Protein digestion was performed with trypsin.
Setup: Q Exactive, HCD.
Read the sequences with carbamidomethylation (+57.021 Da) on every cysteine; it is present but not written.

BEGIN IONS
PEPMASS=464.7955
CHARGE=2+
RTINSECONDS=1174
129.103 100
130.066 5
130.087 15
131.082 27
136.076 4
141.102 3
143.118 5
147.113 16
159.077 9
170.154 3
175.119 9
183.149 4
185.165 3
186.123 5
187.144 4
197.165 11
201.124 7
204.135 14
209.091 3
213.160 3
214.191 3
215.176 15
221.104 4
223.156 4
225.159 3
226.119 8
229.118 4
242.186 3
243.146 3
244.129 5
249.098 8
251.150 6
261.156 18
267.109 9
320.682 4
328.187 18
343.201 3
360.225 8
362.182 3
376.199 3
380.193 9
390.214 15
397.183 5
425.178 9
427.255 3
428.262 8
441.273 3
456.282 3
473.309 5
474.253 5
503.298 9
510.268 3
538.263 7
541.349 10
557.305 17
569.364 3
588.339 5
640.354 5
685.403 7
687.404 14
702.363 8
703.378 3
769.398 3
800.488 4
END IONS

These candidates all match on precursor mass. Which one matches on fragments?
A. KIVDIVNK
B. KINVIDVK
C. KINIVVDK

Option A.

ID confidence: very high
Assigned peaks: 129.103 (y1-H2O+), 261.156 (y2+), 328.187 (internal IVD), 147.113 (y1+), 130.087 (y1-NH3+), 687.404 (y6+), 360.225 (y3+), 473.309 (y4+), 588.339 (y5+), 244.129 (y2-NH3+), 800.488 (y7+), 456.282 (b4+), 242.186 (b2+), 569.364 (b5+), 343.201 (y3-NH3+), 225.159 (b2-NH3+), 214.191 (a2+), 427.255 (internal VDIV), 441.273 (internal IVDI), 243.146 (y2-H2O+)